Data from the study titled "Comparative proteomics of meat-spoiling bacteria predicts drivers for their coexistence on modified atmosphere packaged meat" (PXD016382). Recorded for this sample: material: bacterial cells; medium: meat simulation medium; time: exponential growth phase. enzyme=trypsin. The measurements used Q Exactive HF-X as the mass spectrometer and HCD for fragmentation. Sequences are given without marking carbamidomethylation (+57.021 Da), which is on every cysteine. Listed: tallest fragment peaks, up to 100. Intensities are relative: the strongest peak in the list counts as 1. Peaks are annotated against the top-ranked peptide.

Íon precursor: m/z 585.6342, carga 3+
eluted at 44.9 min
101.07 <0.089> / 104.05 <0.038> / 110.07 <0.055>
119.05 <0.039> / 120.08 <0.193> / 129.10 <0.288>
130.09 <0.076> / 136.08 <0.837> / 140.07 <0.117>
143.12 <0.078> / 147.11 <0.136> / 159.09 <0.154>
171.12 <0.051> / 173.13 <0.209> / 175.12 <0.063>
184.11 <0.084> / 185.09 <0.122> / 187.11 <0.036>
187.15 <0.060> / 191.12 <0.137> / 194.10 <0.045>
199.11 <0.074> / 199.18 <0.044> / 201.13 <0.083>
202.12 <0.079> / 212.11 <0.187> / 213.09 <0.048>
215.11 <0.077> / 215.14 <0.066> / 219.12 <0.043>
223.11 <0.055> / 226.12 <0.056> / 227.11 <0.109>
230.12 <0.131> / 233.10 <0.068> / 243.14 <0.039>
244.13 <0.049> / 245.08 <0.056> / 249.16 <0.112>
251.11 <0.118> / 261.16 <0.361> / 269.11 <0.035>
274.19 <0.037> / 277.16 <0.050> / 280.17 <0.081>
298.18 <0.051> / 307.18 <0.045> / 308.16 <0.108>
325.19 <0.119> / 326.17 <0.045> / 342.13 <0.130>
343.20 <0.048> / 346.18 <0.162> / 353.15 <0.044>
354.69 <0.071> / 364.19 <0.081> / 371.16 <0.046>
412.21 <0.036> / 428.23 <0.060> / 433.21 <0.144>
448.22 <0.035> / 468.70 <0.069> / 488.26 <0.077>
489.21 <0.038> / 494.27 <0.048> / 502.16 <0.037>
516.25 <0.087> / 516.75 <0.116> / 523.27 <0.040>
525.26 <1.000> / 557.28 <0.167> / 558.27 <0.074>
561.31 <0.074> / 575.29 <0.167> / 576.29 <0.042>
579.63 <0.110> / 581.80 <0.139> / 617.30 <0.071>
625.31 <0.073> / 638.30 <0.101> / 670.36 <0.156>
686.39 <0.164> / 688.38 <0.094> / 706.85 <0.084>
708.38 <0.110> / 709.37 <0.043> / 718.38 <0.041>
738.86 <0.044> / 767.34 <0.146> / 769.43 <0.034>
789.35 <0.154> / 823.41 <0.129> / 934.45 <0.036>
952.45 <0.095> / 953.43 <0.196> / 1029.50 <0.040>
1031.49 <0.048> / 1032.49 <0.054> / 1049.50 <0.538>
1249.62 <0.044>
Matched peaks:
| m/z | ion |
|---|---|
| 147.11 | y1 |
| 261.16 | y2 |
| 433.21 | y4 |
| 561.31 | y5 |
| 708.38 | y6 |
| 354.69 | y6 2+ |
| 823.41 | y7 |
| 412.21 | y7 2+ |
| 952.45 | y8 |
| 1049.50 | y9 |
| 525.26 | y9 2+ |
| 581.80 | y10 2+ |
| 1249.62 | y11 |
| 625.31 | y11 2+ |
| 706.85 | y12 2+ |
| 230.12 | b2 |
| 343.20 | b3 |
| 129.10 | y1-H2O |
| 130.09 | y1-NH3 |
| 244.13 | y2-NH3 |
| 346.18 | y6-NH3 2+ |
| 1031.49 | y9-H2O |
| 1032.49 | y9-NH3 |
| 516.25 | y9-H2O 2+ |
| 516.75 | y9-NH3 2+ |
| 212.11 | b2-H2O |
| 213.09 | b2-NH3 |
| 325.19 | b3-H2O |
| 326.17 | b3-NH3 |
| 488.26 | b4-H2O |
| 575.29 | b5-H2O |
| 688.38 | b6-H2O |
| 1029.50 | b9-H2O |
| 738.86 | b13-H2O 2+ |
| 101.07 | a1 |
| 202.12 | a2 |
| 579.63 | parent-H2O 3+ |
| 173.13 | int SL-CO |
| 187.15 | int TI-CO |
| 199.11 | int PE-CO |
| 201.13 | int SL |
| 215.14 | int TI |
| 223.11 | int YS-CO |
| 227.11 | int PE |
| 233.10 | int YS-H2O |
| 245.08 | int ED |
| 249.16 | int IY-CO |
| 251.11 | int YS |
| 277.16 | int IY |
| 280.17 | int SLP-H2O |
| 298.18 | int SLP |
| 342.13 | int PED |
| 364.19 | int IYS |
| 448.22 | int DFKG |
| 489.21 | int PEDF |
| 617.30 | int PEDFK |
| 120.08 | Imm-F |
| 136.08 | Imm-Y |
Rank 1: QTIYSLPEDFKGDNK - 99%
Mass error: +16.2 ppm
Bond coverage: 12 of 14
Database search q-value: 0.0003
Organism: Brochothrix thermosphacta
Order not shown by the fragments: Q1-T2, G12-D13
Another precursor seems to contribute: AFWEDNYAR, charge 2, m/z 586.27; its peaks: y1 175.12, b2 219.12, y4 523.27, y5 638.30, y6 767.34, y7 953.43